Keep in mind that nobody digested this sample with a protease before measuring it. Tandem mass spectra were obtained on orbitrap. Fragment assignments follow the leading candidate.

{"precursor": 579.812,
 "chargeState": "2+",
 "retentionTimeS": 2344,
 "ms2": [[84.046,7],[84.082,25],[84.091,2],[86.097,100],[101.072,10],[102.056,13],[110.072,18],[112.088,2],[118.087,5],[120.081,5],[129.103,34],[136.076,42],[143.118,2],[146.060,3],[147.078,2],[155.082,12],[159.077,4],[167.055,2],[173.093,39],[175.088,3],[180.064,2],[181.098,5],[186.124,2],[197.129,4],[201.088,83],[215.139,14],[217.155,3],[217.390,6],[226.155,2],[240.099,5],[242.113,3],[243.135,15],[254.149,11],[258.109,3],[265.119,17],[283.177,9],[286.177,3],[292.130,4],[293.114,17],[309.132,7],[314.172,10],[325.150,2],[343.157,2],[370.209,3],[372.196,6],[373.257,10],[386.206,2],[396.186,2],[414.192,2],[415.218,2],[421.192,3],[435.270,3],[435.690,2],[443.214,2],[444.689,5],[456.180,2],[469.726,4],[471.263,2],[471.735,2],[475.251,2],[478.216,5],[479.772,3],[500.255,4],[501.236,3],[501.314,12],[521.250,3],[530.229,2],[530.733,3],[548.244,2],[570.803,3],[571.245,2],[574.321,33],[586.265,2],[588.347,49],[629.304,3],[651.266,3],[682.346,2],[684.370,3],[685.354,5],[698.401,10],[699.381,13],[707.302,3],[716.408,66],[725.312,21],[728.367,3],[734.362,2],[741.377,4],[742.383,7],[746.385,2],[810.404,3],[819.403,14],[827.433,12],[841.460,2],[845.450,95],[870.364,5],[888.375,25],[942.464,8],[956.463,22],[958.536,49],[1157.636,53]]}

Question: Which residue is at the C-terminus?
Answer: Valine (V)

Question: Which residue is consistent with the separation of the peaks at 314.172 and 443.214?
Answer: Delta = 129.042; match: glutamate (E) (residue mass 129.043).

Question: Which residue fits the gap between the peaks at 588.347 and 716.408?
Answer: Gap of 128.061 observed, consistent with residue mass 128.059 for glutamine (Q).

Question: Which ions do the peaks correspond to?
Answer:
86.097 imm(L/I)
845.450 y7
201.088 b2
716.408 y6
958.536 y8
588.347 y5
173.093 a2
243.135 internal-EI
215.139 internal-EI-CO
699.381 y6-NH3
102.056 imm(E)
501.314 y4
827.433 y7-H2O
314.172 b3
373.257 y3
698.401 y6-H2O
101.072 imm(Q)
942.464 b8
84.046 imm(E-H2O)
240.099 internal-EQ-H2O
118.087 y1
217.155 y2
286.177 a3
258.109 internal-EQ
479.772 y8²⁺
570.803 p-H2O²⁺
443.214 b4
112.088 imm(R-NH3)
471.263 y8-NH3²⁺
415.218 a4
471.735 b8²⁺

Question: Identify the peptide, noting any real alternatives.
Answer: AEIEQSQRVV
Match confidence: almost certain, 99%

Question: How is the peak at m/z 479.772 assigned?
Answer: m/z 479.772: y8²⁺, the last 8 residues (IEQSQRVV), charge 2+.